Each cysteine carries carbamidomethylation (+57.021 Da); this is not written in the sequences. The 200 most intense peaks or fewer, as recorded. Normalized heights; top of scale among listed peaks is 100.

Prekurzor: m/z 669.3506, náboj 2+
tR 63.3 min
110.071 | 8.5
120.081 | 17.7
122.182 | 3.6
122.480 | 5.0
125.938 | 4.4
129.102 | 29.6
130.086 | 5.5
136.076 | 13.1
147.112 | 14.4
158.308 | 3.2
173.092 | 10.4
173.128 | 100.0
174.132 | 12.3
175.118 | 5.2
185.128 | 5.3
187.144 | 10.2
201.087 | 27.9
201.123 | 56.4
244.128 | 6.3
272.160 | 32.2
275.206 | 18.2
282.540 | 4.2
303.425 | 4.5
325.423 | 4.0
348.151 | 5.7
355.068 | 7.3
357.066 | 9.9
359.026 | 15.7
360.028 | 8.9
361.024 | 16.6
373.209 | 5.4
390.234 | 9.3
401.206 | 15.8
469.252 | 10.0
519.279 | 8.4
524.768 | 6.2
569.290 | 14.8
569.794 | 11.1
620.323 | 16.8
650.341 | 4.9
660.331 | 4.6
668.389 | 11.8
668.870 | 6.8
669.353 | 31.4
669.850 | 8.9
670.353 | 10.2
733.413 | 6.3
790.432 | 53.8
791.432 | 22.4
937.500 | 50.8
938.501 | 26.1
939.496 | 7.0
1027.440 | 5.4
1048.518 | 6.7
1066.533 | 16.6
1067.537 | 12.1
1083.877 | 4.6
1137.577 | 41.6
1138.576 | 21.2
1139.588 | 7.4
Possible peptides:
#1 SLAEFGLTEDKK (prob. 99%)
PTMs: none
Molecular formula: C59H96N14O21
Precursor error: -0.6 ppm
Bonds covered: 10 of 11
Organism: Bacillus atrophaeus
Order not fixed by the main ion series: S1-L2
What each peak is:
a2 173.128
b2 201.123
y7 790.432
y8 937.500
y10 1137.577
b3 272.160
prec^2+ 669.353
y1-H2O 129.102
AE internal 201.087
y8 M+1 938.501
y7 M+1 791.432
y10 M+1 1138.576
y2 275.206
immonium F 120.081
y5 620.323
y9 1066.533
b4 401.206
y10^2+ 569.290
y1 147.112
a2 M+1 174.132
y9 M+1 1067.537
y10^2+ M+1 569.794
AE-CO internal 173.092
prec^2+ M+2 670.353
y8^2+ 469.252
y3 390.234
prec^2+ M+1 669.850
y4 519.279
y10 M+2 1139.588
y8 M+2 939.496
y9-H2O 1048.518
DK internal 244.128
y6 733.413
y9-H2O^2+ 524.768
y1-NH3 130.086
y3-NH3 373.209
LA internal 185.128

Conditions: In terms of species, the sample is from Bacillus atrophaeus ATCC 9372. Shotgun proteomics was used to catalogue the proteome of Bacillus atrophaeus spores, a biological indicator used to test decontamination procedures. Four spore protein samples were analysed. Sample details: strain: ATCC 9372; material: spores; extract: SDS-PAGE single band, trypsin digest. Proteolytic enzyme: trypsin. Mass spectrometer: Q Exactive HF.